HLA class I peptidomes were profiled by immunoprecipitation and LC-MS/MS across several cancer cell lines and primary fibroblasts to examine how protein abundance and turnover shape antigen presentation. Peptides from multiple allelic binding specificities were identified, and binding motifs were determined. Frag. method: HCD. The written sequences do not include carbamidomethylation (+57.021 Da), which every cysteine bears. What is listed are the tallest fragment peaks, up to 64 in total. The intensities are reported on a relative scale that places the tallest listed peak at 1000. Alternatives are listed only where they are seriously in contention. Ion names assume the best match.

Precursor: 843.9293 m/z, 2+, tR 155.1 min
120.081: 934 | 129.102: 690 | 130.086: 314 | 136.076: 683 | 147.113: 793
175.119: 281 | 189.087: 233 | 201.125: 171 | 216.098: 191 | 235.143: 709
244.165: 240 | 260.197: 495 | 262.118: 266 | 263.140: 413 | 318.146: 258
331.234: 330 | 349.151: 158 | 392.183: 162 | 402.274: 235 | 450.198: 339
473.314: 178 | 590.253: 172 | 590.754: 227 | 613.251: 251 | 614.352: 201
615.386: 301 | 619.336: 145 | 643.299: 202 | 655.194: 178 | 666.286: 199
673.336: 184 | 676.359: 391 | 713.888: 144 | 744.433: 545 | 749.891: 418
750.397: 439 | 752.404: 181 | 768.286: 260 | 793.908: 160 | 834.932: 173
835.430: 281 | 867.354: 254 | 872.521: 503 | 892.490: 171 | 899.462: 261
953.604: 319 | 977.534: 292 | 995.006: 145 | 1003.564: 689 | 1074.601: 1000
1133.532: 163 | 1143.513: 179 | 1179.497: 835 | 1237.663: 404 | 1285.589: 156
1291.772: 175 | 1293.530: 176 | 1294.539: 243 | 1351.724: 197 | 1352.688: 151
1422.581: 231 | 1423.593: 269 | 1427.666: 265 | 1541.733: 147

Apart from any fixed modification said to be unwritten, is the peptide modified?
Modifications to report: none.

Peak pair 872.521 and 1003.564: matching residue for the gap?
Taking the difference yields 131.043, in agreement with methionine (M), residue mass 131.040.

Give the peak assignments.
147.113 = y1 +K; 260.197 = y2 +L; 331.234 = y3 +A; 402.274 = y4 +A; 473.314 = y5 +A; 615.386 = y7 +AA; 744.433 = y8 +E; 872.521 = y9 +K; 1003.564 = y10 +M; 1074.601 = y11 +A; 1237.663 = y12 +Y; 619.336 = y12++; 676.359 = y13++ +N; 749.891 = y14++ +F; 189.087 = b2 +TS; 450.198 = b4 +FN; 1143.513 = b10; 1285.589 = b12 +AA; 643.299 = b12++; 1427.666 = b14 +AA; 129.102 = y1-H2O; 130.086 = y1-NH3; 318.146 = b3-H2O; 666.286 = b6-H2O; 834.932 = precursor-H2O++; 262.118 = int(FN); 349.151 = int(SFN); 120.081 = imm F; 136.076 = imm Y; 750.397 = y14++ iso1; 835.430 = precursor-H2O++ iso1

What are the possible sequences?
1. TSFNYAMKEAAAAALK (0.99)

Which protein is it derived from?
NAD(P)H dehydrogenase [quinone] 1 (NQO1, P15559), residues 16 to 31.

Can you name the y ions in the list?
y1, y2, y3, y4, y5, y7, y8, y9, y10, y11, y12, y13 and y14.

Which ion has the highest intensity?
m/z 1074.601 is y11: the last 11 residues (AMKEAAAAALK), charge 1+.